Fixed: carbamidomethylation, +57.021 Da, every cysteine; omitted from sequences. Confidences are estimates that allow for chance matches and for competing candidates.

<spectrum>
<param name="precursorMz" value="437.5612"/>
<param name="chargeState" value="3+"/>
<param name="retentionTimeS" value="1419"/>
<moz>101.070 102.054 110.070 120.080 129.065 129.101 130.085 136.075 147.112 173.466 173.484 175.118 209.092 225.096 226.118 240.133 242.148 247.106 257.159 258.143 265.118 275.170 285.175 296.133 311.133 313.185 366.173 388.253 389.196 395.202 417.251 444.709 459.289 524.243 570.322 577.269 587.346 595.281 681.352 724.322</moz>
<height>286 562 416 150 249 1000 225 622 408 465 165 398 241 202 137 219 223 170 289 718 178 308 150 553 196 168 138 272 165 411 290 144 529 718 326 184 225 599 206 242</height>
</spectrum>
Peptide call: ASHVEAEQALQK, 99%
Chemical formula: C55H91N17O20; Calculated mass: 1309.6626 Da; Error: -0.7 ppm; Explained intensity: 68%; Bonds covered: 9 of 11; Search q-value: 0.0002; Measured neutral mass: 1309.662 Da; Order not fixed by the main ion series: A1-H3
Peak identities: 147.112 [y1], 275.170 [y2], 388.253 [y3], 459.289 [y4], 587.346 [y5], 296.133 [b3], 395.202 [b4], 524.243 [b5], 595.281 [b6], 724.322 [b7], 129.101 [y1-H2O], 130.085 [y1-NH3], 257.159 [y2-H2O], 258.143 [y2-NH3], 570.322 [y5-NH3], 577.269 [b6-H2O], 225.096 [SH internal], 242.148 [LQ internal], 313.185 [QAL internal], 366.173 [HVE internal], 101.070 [imm(Q)], 102.054 [imm(E)], 110.070 [imm(H)]

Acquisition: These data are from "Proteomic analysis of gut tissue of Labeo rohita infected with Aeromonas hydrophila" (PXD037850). Sample from Labeo rohita. The sample: material: intestine tissue; treatment: vehicle (PBS injection); time: 48 hours post infection. The proteins underwent trypsin digestion. Fragmentation by HCD; spectra measured on Orbitrap Fusion.